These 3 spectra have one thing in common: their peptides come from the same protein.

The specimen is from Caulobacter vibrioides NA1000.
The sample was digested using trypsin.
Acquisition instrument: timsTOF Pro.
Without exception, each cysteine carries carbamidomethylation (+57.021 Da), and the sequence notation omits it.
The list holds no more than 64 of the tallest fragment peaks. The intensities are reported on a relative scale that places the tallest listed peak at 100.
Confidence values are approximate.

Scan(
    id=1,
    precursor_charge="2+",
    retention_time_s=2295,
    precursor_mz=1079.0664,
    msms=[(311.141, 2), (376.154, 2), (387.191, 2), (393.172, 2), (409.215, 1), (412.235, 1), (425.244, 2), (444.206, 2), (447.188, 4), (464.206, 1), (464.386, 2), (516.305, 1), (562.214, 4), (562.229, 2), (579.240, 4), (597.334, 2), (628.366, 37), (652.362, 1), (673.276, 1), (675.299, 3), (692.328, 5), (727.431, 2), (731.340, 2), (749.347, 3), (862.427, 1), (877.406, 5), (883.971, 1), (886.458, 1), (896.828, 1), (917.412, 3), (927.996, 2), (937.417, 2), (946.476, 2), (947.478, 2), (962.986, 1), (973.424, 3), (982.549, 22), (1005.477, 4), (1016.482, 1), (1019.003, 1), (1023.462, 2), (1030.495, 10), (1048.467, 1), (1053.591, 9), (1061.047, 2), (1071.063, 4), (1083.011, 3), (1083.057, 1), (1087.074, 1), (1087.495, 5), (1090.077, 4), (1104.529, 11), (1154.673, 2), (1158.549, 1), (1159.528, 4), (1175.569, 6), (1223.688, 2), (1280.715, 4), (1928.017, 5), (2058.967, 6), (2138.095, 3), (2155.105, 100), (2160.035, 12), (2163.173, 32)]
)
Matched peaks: 628.37 = y6; 727.43 = y7; 982.55 = y10; 1053.59 = y11; 1223.69 = y13; 1280.72 = y14; 1928.02 = y20; 393.17 = b3; 464.21 = b4; 579.24 = b5; 692.33 = b6; 749.35 = b7; 877.41 = b8; 1005.48 = b10; 1104.53 = b11; 1175.57 = b12; 376.15 = b3-NH3; 447.19 = b4-NH3; 562.21 = b5-NH3; 675.30 = b6-NH3; 731.34 = b7-H2O; 917.41 = b9-NH3; 1087.50 = b11-NH3; 1158.55 = b12-NH3
Sequence: QTYADLGQGAVAPSAVPVDLGK
Assignment confidence: 99%
Also possible: nothing close

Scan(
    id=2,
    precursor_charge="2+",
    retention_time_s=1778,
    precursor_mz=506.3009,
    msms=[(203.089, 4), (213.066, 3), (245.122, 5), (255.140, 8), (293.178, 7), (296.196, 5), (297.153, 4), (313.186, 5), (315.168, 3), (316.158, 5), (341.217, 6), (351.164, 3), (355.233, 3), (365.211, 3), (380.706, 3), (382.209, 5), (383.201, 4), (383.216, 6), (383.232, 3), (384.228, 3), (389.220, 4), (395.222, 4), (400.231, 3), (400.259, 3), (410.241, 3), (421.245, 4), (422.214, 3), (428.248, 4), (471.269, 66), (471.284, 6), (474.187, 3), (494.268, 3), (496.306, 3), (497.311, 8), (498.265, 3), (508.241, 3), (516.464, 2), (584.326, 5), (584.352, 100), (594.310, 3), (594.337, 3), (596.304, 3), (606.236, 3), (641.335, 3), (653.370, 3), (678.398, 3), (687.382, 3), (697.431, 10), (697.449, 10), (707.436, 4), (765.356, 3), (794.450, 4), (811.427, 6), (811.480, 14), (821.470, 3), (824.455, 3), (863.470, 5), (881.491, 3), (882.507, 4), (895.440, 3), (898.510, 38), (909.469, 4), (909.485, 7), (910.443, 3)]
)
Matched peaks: 400.23 = y3; 471.27 = y4; 584.35 = y5; 697.43 = y6; 811.48 = y7; 898.51 = y8; 315.17 = b3; 428.25 = b4; 383.20 = y3-NH3; 794.45 = y7-NH3; 881.49 = y8-NH3; 297.15 = b3-H2O; 410.24 = b4-H2O; 400.26 = a4; 313.19 = int. LAQ; 341.22 = int. NLL
Sequence: LSNLLAQPR
Assignment confidence: 99%
Also possible: nothing close

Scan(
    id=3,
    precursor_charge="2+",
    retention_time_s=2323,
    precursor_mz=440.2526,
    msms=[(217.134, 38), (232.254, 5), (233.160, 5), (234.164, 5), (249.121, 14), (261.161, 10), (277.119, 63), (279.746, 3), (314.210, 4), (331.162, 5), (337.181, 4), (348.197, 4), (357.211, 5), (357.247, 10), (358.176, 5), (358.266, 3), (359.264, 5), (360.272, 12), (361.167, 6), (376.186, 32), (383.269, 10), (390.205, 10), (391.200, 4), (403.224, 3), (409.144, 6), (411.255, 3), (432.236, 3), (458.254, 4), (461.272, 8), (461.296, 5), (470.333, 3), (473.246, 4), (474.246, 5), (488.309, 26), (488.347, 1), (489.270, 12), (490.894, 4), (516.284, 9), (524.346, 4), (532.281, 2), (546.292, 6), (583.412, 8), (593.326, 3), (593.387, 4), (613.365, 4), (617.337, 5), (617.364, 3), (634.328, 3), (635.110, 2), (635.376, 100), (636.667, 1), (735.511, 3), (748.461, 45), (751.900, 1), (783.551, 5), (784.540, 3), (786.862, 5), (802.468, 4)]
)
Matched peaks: 359.26 = y3; 488.31 = y4; 635.38 = y5; 748.46 = y6; 617.36 = y5-H2O; 217.13 = a2; 358.18 = int. FEV-H2O; 376.19 = int. FEV; 390.21 = int. LFE; 489.27 = int. LFEV
Sequence: MLFEVIK
Assignment confidence: 98%
Also possible: nothing close

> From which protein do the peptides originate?
NADH-dependent flavin oxidoreductase (CCNA_03179, A0A0H3CAY7).

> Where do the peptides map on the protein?
QTYADLGQGAVAPSAVPVDLGK (113-134), LSNLLAQPR (135-143), MLFEVIK (207-213).

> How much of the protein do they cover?
They cover 38 of 425 residues (9%).